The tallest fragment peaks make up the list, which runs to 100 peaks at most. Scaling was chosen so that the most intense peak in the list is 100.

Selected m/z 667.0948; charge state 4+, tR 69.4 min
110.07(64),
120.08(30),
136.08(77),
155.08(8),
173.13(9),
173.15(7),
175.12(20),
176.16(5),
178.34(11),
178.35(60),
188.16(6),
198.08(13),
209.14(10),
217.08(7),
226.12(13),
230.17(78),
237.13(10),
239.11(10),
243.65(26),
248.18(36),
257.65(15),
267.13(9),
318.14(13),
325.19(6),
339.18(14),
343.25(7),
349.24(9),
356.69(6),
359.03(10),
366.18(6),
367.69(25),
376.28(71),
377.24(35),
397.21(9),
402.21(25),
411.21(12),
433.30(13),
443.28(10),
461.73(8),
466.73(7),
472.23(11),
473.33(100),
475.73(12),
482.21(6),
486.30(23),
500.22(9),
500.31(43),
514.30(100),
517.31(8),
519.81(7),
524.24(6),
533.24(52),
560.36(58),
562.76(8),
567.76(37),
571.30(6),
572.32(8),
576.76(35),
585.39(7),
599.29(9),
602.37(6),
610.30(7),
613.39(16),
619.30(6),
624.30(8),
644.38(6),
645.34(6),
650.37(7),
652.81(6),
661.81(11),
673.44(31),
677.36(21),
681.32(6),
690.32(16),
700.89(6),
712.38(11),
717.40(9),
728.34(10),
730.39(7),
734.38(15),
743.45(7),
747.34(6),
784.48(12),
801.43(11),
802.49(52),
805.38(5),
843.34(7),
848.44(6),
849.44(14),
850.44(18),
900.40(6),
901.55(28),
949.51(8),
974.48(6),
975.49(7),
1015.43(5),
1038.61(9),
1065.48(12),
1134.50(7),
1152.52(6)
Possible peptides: {"[+229.1629]-FHYGSEDSLGGFTHVEISPK[+229.1629]": "high, 99%"}
Molecular formula: C116[13C]8H183N27[15N]2O36; Matched intensity: 66%; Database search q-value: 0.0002; Species: Mus musculus; Measured neutral mass: 2664.350 Da
Assigned peaks:
- b2, 514.30
- y2, 473.33
- whole tag, 230.17
- immonium Y, 136.08
- y1, 376.28
- immonium H, 110.07
- y3, 560.36
- y5, 802.49
- b7++, 533.24
- b8-H2O++, 567.76
- b8++, 576.76
- b1, 377.24
- y4, 673.44
- immonium F, 120.08
- y6, 901.55
- b5-H2O++, 402.21
- b4++, 367.69
- a2, 486.30
- b3, 677.36
- b11++, 690.32
- b2++, 257.65
- b4, 734.38
- b3++, 339.18
- b6++, 475.73
- y5-H2O, 784.48
- b7, 1065.48
- b5++, 411.21
- b10++, 661.81
- internal-HV, 237.13
- internal-HV-CO, 209.14
- internal-TH, 239.11
- a1, 349.24
- y7, 1038.61
- b9-H2O++, 624.30
- b8-H2O, 1134.50
- b6-H2O++, 466.73
- internal-SE, 217.08
- y7++, 519.81
- b8, 1152.52
- b7-H2O++, 524.24
- y11++, 700.89
- b10-H2O++, 652.81
- b11-H2O++, 681.32
- internal-HVE, 366.18
- b13-H2O++, 805.38

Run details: Species in the dataset: Homo sapiens and Mus musculus. Proteins were cut into peptides with trypsin. Mass spectrometer: LTQ Orbitrap. Fragmentation method: HCD.